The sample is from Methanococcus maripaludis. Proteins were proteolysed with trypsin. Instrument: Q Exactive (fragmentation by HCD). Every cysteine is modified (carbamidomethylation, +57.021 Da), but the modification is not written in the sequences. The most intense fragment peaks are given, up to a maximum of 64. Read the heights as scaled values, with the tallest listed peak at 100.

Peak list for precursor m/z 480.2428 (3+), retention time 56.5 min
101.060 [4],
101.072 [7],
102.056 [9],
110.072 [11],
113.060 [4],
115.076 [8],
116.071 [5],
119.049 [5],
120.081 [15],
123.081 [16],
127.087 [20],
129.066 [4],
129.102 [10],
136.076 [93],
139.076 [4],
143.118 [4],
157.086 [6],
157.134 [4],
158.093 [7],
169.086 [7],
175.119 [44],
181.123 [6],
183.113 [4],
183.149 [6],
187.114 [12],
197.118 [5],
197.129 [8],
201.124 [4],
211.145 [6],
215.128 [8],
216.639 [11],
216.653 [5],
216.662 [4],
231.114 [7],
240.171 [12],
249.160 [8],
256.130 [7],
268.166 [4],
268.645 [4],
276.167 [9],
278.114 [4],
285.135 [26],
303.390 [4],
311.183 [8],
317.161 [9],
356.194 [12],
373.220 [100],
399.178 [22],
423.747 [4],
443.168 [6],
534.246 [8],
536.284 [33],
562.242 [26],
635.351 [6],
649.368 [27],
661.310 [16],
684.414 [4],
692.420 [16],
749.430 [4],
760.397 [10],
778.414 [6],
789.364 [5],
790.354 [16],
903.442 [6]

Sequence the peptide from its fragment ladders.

Precursor m/z 480.2428, charge 3+, neutral mass 1437.707 Da.

The y ions, taken from the C-terminus, build up from water plus a proton (19.018):
y1 175.119: +156.101 = R
y2 276.167: +101.048 = T
y3 373.220: +97.053 = P
y4 536.284: +163.064 = Y
y5 649.368: +113.084 = L/I
y6 778.414: +129.046 = possibly E
Gap from the last y ion to MH+: 660.30 = residues left unassigned

Reading the b ions from the N-terminus, with a proton (1.007) as the start:
b2 285.135: +284.128 = a gap consistent with F + H
b3 399.178: +114.043 = N
b4 562.242: +163.064 = Y
b5 661.310: +99.068 = V
b6 790.354: +129.044 = possibly E
b7 903.442: +113.088 = L/I

Putting the steps together: [gap 284.128]NYV[gap 129.044]LYPTR. This is not a full sequence. L is written for L/I.

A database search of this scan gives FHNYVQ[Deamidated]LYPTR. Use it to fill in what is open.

FH accounts for the 284.128 gap (calc. 284.127).
Q[Deamidated] accounts for the 129.044 gap (calc. 129.043).
The peptide's calculated mass is 1437.704 Da.

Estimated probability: 0.99
Annotation:
Imm-H	110.07
Imm-F	120.08
Imm-Y	136.08
y1-NH3	158.09
y1	175.12
y3++	187.11
y4++	268.65
y2	276.17
int. NY	278.11
b2	285.14
y3-NH3	356.19
y3	373.22
b3	399.18
a4	534.25
y4	536.28
b4	562.24
y5	649.37
b5	661.31
y6-H2O	760.40
y6	778.41
b6	790.35
b7	903.44